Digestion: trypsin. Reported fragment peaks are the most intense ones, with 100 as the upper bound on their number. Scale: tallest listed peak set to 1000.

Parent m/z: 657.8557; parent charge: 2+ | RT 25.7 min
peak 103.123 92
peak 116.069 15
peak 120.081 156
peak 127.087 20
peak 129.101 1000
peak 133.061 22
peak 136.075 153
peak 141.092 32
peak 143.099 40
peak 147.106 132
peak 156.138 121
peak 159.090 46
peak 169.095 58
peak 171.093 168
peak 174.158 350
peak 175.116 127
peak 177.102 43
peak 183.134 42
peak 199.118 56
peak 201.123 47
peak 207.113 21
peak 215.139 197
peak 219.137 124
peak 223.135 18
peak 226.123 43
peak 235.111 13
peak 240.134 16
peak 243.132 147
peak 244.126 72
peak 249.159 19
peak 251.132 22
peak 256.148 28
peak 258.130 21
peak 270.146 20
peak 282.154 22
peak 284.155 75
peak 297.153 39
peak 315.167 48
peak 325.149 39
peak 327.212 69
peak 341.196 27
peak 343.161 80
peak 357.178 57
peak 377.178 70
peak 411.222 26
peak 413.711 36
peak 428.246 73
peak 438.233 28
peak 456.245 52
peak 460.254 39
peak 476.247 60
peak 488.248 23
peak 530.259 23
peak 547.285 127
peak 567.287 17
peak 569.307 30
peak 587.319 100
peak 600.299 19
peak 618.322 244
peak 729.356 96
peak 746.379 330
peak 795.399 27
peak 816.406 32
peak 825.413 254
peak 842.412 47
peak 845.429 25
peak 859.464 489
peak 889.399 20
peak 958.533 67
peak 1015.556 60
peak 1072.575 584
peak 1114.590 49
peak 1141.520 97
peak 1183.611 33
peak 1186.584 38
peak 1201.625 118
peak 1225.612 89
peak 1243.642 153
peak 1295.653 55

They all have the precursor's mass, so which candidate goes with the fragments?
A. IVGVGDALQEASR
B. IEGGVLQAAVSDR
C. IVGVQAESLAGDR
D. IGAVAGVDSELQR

Which one? B, IEGGVLQAAVSDR. The matched b and y ions number 2 for A, 13 for B, 3 for C and 2 for D.

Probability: 99%
Peak labels:
ion	m/z
y3 +SDR	377.18
y4 +V	476.25
y5 +A	547.29
y6 +A	618.32
y7 +Q	746.38
y8 +L	859.46
y9 +V	958.53
y10 +G	1015.56
y11 +G	1072.58
y12 +E	1201.63
b2 +IE	243.13
b4 +GG	357.18
b5 +V	456.25
y5-NH3	530.26
y7-NH3	729.36
y12-H2O	1183.61
b5-H2O	438.23
a2	215.14
EGGV internal	343.16